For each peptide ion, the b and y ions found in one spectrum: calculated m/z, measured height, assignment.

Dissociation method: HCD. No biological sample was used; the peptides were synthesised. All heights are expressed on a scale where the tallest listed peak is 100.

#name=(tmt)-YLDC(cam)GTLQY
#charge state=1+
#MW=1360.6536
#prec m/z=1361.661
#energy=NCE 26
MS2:
x: 393.234 int: 14 ann: b1
x: 506.318 int: 20 ann: b2
x: 621.345 int: 68 ann: b3
x: 741.324 int: 2 ann: y6
x: 781.375 int: 22 ann: b4
x: 838.397 int: 16 ann: b5
x: 939.444 int: 51 ann: b6
x: 969.435 int: 4 ann: y8
x: 1052.528 int: 71 ann: b7
x: 1180.587 int: 100 ann: b8

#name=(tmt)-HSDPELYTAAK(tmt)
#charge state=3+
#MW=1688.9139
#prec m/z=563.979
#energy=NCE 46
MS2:
x: 184.118 int: 3 ann: b1 2+
x: 227.634 int: 1 ann: b2 2+
x: 285.148 int: 30 ann: b3 2+
x: 333.674 int: 6 ann: b4 2+
x: 367.229 int: 20 ann: b1
x: 376.276 int: 30 ann: y1
x: 398.195 int: 8 ann: b5 2+
x: 447.313 int: 39 ann: y2
x: 454.261 int: 10 ann: b2
x: 454.737 int: 1 ann: b6 2+
x: 518.350 int: 27 ann: y3
x: 569.288 int: 100 ann: b3
x: 619.398 int: 18 ann: y4
x: 666.341 int: 4 ann: b4
x: 782.461 int: 5 ann: y5
x: 795.383 int: 32 ann: b5
x: 908.468 int: 5 ann: b6

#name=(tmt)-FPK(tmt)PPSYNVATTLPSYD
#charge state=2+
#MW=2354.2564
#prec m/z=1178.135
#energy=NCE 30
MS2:
x: 297.108 int: 19 ann: y2
x: 377.239 int: 30 ann: b1
x: 384.140 int: 7 ann: y3
x: 481.193 int: 100 ann: y4
x: 594.277 int: 13 ann: y5
x: 695.400 int: 28 ann: b8 2+
x: 744.934 int: 54 ann: b9 2+
x: 780.453 int: 78 ann: b10 2+
x: 830.977 int: 76 ann: b11 2+
x: 881.501 int: 96 ann: b12 2+
x: 938.043 int: 46 ann: b13 2+
x: 1030.085 int: 4 ann: b15 2+
x: 1111.617 int: 2 ann: b16 2+
x: 1275.750 int: 4 ann: b7
x: 1389.793 int: 6 ann: b8
x: 1488.861 int: 9 ann: b9
x: 1524.722 int: 4 ann: y14
x: 1559.899 int: 7 ann: b10
x: 1660.946 int: 4 ann: b11
x: 1761.994 int: 6 ann: b12
x: 1875.078 int: 6 ann: b13

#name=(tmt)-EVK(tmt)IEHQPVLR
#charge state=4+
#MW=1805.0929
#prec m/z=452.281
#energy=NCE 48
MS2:
x: 175.119 int: 70 ann: y1
x: 242.666 int: 4 ann: y4 2+
x: 288.203 int: 26 ann: y2
x: 359.213 int: 43 ann: b1
x: 387.271 int: 24 ann: y3
x: 408.273 int: 100 ann: b3 2+
x: 458.281 int: 19 ann: b2
x: 464.815 int: 29 ann: b4 2+
x: 484.324 int: 61 ann: y4
x: 529.337 int: 34 ann: b5 2+
x: 597.866 int: 1 ann: b6 2+
x: 612.383 int: 3 ann: y5
x: 815.539 int: 4 ann: b3

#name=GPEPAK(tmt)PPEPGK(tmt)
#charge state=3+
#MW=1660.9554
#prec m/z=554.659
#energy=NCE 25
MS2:
x: 155.081 int: 19 ann: b2
x: 265.679 int: 11 ann: y3 2+
x: 284.124 int: 27 ann: b3
x: 376.276 int: 14 ann: y1
x: 405.240 int: 97 ann: b6 2+
x: 427.253 int: 100 ann: y6 2+
x: 433.297 int: 3 ann: y2
x: 453.766 int: 16 ann: b7 2+
x: 530.350 int: 44 ann: y3
x: 566.814 int: 38 ann: b9 2+
x: 605.882 int: 10 ann: y7 2+
x: 641.400 int: 8 ann: y8 2+
x: 689.927 int: 83 ann: y9 2+
x: 754.448 int: 13 ann: y10 2+
x: 756.445 int: 16 ann: y5
x: 809.472 int: 47 ann: b6
x: 853.498 int: 85 ann: y6
x: 1132.620 int: 3 ann: b9

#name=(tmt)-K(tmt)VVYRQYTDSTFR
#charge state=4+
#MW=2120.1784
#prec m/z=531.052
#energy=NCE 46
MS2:
x: 175.119 int: 100 ann: y1
x: 294.218 int: 20 ann: b1 2+
x: 322.187 int: 16 ann: y2
x: 343.752 int: 42 ann: b2 2+
x: 368.915 int: 10 ann: b5 3+
x: 393.286 int: 71 ann: b3 2+
x: 411.601 int: 5 ann: b6 3+
x: 423.235 int: 11 ann: y3
x: 465.955 int: 3 ann: b7 3+
x: 474.818 int: 26 ann: b4 2+
x: 499.638 int: 3 ann: b8 3+
x: 510.267 int: 86 ann: y4
x: 537.980 int: 31 ann: b9 3+
x: 552.868 int: 23 ann: b5 2+
x: 566.991 int: 3 ann: b10 3+
x: 587.428 int: 5 ann: b1
x: 625.294 int: 19 ann: y5
x: 668.818 int: 2 ann: y10 2+
x: 686.497 int: 4 ann: b2
x: 718.352 int: 2 ann: y11 2+
x: 726.342 int: 16 ann: y6
x: 767.886 int: 4 ann: y12 2+
x: 785.565 int: 3 ann: b3
x: 806.467 int: 6 ann: b9 2+
x: 889.405 int: 10 ann: y7
x: 1017.464 int: 4 ann: y8

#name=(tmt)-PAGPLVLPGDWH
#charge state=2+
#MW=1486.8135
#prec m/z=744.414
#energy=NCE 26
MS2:
x: 156.077 int: 59 ann: y1
x: 342.156 int: 50 ann: y2
x: 398.260 int: 8 ann: b2
x: 455.282 int: 7 ann: b3
x: 611.257 int: 95 ann: y5
x: 665.418 int: 10 ann: b5
x: 724.341 int: 19 ann: y6
x: 764.487 int: 43 ann: b6
x: 877.571 int: 100 ann: b7
x: 1146.672 int: 40 ann: b10
x: 1332.751 int: 24 ann: b11

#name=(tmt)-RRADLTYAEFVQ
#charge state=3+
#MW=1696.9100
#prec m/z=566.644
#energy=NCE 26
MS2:
x: 147.076 int: 30 ann: y1
x: 246.145 int: 7 ann: y2
x: 364.722 int: 2 ann: b4 2+
x: 553.319 int: 1 ann: b7 2+
x: 588.838 int: 4 ann: b8 2+
x: 653.359 int: 63 ann: b9 2+
x: 726.893 int: 100 ann: b10 2+
x: 776.428 int: 66 ann: b11 2+

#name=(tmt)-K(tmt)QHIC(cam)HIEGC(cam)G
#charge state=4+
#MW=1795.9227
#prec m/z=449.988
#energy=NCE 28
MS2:
x: 236.070 int: 12 ann: y2
x: 284.853 int: 3 ann: b3 3+
x: 293.091 int: 3 ann: y3
x: 358.247 int: 3 ann: b2 2+
x: 375.892 int: 2 ann: b5 3+
x: 421.578 int: 49 ann: b6 3+
x: 426.776 int: 15 ann: b3 2+
x: 459.273 int: 25 ann: b7 3+
x: 483.318 int: 6 ann: b4 2+
x: 502.287 int: 61 ann: b8 3+
x: 521.294 int: 100 ann: b9 3+
x: 563.334 int: 21 ann: b5 2+
x: 574.638 int: 12 ann: b10 3+
x: 631.863 int: 52 ann: b6 2+
x: 688.405 int: 3 ann: b7 2+
x: 752.927 int: 1 ann: b8 2+
x: 781.437 int: 2 ann: b9 2+

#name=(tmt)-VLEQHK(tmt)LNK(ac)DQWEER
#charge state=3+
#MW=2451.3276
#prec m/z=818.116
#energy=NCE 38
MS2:
x: 175.119 int: 80 ann: y1
x: 304.162 int: 65 ann: y2
x: 329.239 int: 55 ann: b1
x: 433.204 int: 8 ann: y3
x: 442.323 int: 25 ann: b2
x: 571.365 int: 52 ann: b3
x: 597.374 int: 43 ann: b6 2+
x: 619.283 int: 9 ann: y4
x: 653.916 int: 13 ann: b7 2+
x: 699.424 int: 34 ann: b4
x: 747.342 int: 100 ann: y5
x: 795.990 int: 10 ann: b9 2+
x: 808.933 int: 30 ann: y10 2+
x: 836.483 int: 18 ann: b5
x: 853.504 int: 60 ann: b10 2+
x: 862.369 int: 14 ann: y6
x: 877.463 int: 16 ann: y11 2+
x: 917.533 int: 19 ann: b11 2+
x: 941.492 int: 8 ann: y12 2+
x: 1062.555 int: 14 ann: y14 2+
x: 1139.615 int: 28 ann: b14 2+
x: 1146.517 int: 22 ann: y8
x: 1259.601 int: 22 ann: y9

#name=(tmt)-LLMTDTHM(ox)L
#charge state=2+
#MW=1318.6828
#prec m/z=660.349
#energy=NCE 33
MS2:
x: 279.137 int: 28 ann: y2
x: 343.254 int: 13 ann: b1
x: 416.196 int: 15 ann: y3
x: 456.338 int: 11 ann: b2
x: 517.244 int: 26 ann: y4
x: 521.284 int: 100 ann: b7 2+
x: 587.379 int: 14 ann: b3
x: 594.801 int: 55 ann: b8 2+
x: 688.427 int: 5 ann: b4
x: 803.453 int: 97 ann: b5
x: 904.501 int: 81 ann: b6
x: 1041.560 int: 13 ann: b7

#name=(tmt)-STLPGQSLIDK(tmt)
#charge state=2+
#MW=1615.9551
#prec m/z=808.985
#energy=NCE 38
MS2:
x: 317.202 int: 28 ann: b1
x: 376.276 int: 100 ann: y1
x: 418.250 int: 88 ann: b2
x: 491.303 int: 32 ann: y2
x: 531.334 int: 80 ann: b3
x: 543.821 int: 6 ann: y8 2+
x: 604.387 int: 22 ann: y3
x: 628.387 int: 3 ann: b4
x: 685.408 int: 7 ann: b5
x: 717.471 int: 11 ann: y4
x: 804.503 int: 17 ann: y5
x: 813.467 int: 10 ann: b6
x: 900.499 int: 11 ann: b7
x: 932.561 int: 6 ann: y6
x: 989.583 int: 11 ann: y7
x: 1013.583 int: 8 ann: b8
x: 1086.636 int: 69 ann: y8
x: 1126.667 int: 4 ann: b9
x: 1199.720 int: 6 ann: y9
x: 1241.694 int: 13 ann: b10
x: 1300.767 int: 4 ann: y10

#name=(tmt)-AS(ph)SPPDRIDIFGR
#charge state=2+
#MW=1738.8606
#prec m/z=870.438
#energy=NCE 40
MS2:
x: 175.119 int: 49 ann: y1
x: 232.140 int: 13 ann: y2
x: 301.207 int: 39 ann: b1
x: 379.209 int: 10 ann: y3
x: 438.756 int: 9 ann: y7 2+
x: 492.293 int: 100 ann: y4
x: 593.322 int: 14 ann: y10 2+
x: 607.320 int: 10 ann: y5
x: 636.838 int: 6 ann: y11 2+
x: 720.404 int: 27 ann: y6
x: 876.505 int: 11 ann: y7
x: 1185.637 int: 5 ann: y10